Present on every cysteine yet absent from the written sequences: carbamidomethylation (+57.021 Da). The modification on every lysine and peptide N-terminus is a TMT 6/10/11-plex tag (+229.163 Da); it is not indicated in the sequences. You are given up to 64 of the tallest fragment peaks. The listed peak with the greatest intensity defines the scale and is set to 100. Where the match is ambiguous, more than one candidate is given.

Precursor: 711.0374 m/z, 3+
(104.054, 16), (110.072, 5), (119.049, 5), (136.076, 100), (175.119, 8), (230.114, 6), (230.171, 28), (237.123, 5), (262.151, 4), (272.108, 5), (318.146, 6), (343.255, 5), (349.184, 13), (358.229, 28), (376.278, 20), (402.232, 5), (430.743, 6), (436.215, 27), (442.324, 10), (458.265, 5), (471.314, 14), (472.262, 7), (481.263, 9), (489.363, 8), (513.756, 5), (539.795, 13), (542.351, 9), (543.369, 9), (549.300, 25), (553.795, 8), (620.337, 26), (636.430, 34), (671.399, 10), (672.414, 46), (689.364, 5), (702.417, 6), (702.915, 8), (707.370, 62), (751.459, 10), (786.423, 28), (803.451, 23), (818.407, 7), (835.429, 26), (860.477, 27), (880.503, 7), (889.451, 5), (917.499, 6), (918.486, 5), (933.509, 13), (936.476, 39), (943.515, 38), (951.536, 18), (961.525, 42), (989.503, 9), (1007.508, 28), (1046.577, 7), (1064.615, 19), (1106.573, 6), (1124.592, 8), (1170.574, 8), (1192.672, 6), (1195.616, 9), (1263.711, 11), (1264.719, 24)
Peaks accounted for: 175.119 [y1+ +R], 262.151 [y2+ +S], 349.184 [y3+ +S], 436.215 [y4+ +S], 549.300 [y5+ +L], 620.337 [y6+ +A], 707.370 [y7+ +S], 835.429 [y8+ +Q], 936.476 [y9+ +T], 1007.508 [y10+ +A], 1170.574 [y11+ +Y], 343.255 [b1+ +L], 442.324 [b2+ +V], 543.369 [b3+ +T], 672.414 [b4+ +E], 803.451 [b5+ +M], 860.477 [b6+ +G], 961.525 [b7+ +T], 1124.592 [b8+ +Y], 1195.616 [b9+ +A], 689.364 [y7-H2O+], 818.407 [y8-NH3+], 989.503 [y10-H2O+], 943.515 [b7-H2O+], 1106.573 [b8-H2O+], 230.114 [internal TQ], 104.054 [M immonium], 136.076 [Y immonium], 230.171 [cleaved tag]
Proposed peptide: LVTEMGTYATQSALSSSR (99%)
PTMs: only the fixed ones
Theoretical neutral mass: 2130.0830 Da
Cleavages seen: 17 of 17
Species: Rattus norvegicus
Neutral mass: 2130.090 Da

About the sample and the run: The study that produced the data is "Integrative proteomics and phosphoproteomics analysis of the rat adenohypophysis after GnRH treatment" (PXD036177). Taxonomy: Rattus norvegicus. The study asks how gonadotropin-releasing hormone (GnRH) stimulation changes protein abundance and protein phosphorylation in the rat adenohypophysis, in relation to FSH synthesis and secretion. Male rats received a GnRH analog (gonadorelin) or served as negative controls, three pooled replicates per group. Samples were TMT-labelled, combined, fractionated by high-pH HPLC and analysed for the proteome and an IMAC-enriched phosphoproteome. Conditions of this sample: material: adenohypophysis; multiplexed conditions: negative control and GnRH (gonadorelin) treated. Proteins were proteolysed with trypsin. These are HCD spectra acquired on Q Exactive HF.